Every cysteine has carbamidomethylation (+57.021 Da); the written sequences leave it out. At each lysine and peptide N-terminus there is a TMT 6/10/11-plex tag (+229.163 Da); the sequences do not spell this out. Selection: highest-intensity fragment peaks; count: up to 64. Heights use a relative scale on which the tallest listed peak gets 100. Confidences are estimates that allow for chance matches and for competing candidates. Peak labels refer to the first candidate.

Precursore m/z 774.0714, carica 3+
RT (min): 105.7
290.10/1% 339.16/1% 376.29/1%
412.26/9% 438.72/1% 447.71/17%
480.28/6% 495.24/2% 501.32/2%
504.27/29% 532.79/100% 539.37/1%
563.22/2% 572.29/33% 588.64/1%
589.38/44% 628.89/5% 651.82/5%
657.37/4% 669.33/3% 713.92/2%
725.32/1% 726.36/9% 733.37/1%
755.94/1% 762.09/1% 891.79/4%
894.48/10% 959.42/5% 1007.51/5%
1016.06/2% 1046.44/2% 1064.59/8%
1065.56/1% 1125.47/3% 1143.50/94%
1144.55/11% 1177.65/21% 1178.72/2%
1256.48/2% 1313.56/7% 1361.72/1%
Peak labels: y2 = 290.10; b2-H2O = 412.26; b8++ = 447.71; y9++ = 480.28; b3 = 501.32; b9++ = 504.27; b10++ = 532.79; y11++ = 572.29; b11++ = 589.38; y13++ = 657.37; b5 = 669.33; y14++ = 713.92; b6 = 726.36; b8 = 894.48; y9 = 959.42; b9 = 1007.51; b20++ = 1016.06; y10 = 1046.44; b10 = 1064.59; b10 13C = 1065.56; y11-H2O = 1125.47; y11 = 1143.50; y11 13C = 1144.55; b11 = 1177.65; b11 13C = 1178.72; y12 = 1256.48; y13 = 1313.56; b13 = 1361.72
Best hit: AEAPAGPALGLPSPEAESGVDR
Est. probability: 0.99
PTMs: only the fixed ones
Chemical formula: C97[13C]4H163N26[15N]O35
Intensity explained: 94%
Bond coverage: 10 of 21
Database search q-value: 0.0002
Protein: Nuclear cap-binding protein subunit 3 (NCBP3, Q53F19)
Taxon: Homo sapiens
Stretches of unproven order: A1-A3, P4-A5, P7-A8, P14-V20, D21-R22

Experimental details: The origin of the sample is Homo sapiens. Conditions of this sample: run type: fraction series; strain: Jurkat; material: cells; health: T-cell acute lymphoblastic leukemia cell line; time: 4 hours; tmt channels: vehicle (DMSO) x3, ALV1 1 µM, ALV2 1 µM; fraction: 1. The enzyme used for digestion was trypsin. Instrument = Orbitrap Fusion Lumos; fragmentation = CID. Fragment m/z values are accurate only to about 0.5.